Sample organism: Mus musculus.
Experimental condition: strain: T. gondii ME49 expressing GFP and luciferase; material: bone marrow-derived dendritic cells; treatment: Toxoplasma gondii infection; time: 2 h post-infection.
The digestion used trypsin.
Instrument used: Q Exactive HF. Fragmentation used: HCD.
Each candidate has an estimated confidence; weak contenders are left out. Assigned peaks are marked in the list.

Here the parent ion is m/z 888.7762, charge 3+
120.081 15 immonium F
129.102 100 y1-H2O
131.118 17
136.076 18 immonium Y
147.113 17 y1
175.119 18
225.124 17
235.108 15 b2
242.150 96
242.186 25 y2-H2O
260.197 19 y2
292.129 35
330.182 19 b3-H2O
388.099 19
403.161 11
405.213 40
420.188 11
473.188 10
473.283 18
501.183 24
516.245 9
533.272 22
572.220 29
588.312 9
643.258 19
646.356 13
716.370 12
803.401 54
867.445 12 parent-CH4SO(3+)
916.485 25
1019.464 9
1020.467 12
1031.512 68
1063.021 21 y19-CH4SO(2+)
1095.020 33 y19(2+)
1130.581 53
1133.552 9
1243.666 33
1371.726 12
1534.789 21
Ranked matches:
  FSLKPYTSFEELTGEKEM(ox)AAELK (60%)
Precursor neutral mass: 2663.307 Da